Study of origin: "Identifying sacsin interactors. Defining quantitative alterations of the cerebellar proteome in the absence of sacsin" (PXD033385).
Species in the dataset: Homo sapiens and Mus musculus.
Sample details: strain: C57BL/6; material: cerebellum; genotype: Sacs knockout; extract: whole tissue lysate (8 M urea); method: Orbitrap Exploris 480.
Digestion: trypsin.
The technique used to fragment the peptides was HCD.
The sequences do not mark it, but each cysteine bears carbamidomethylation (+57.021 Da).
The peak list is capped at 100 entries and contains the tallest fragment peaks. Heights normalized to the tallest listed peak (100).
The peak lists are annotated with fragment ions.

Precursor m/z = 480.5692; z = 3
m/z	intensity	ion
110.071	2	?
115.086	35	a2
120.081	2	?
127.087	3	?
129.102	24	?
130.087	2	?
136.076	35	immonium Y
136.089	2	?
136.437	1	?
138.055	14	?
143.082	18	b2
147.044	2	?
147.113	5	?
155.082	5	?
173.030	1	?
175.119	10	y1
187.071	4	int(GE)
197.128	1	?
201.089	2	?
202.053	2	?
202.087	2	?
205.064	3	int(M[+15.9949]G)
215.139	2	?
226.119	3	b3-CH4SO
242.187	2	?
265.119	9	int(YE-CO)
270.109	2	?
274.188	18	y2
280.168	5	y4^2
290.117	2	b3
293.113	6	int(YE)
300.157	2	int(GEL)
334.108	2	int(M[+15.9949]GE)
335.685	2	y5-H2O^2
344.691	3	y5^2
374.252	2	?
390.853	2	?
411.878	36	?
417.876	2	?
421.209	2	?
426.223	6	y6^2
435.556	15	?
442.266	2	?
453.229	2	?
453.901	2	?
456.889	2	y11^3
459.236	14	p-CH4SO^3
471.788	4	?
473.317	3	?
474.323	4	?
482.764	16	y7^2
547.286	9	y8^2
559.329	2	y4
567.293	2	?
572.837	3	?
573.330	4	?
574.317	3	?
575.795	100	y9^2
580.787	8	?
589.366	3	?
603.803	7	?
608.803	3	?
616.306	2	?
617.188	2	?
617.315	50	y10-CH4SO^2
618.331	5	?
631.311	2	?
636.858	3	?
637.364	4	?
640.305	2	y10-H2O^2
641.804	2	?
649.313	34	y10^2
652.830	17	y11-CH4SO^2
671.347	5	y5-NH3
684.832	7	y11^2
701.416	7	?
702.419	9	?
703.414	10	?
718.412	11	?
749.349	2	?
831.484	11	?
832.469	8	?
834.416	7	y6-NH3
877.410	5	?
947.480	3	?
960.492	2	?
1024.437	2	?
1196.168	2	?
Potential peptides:
  AAM[+15.9949]GELYEREVR, probability 0.99
PTMs: oxidation on M3
Molecular formula: C60H98N18O21S
Explained intensity: 60%
Backbone bonds with an ion: 10 of 11
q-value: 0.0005
Source protein: Neurofilament heavy polypeptide (Nefh, P19246)
Location: 138-149
Neutral mass: 1438.686 Da
Order taken from the database: R9-E10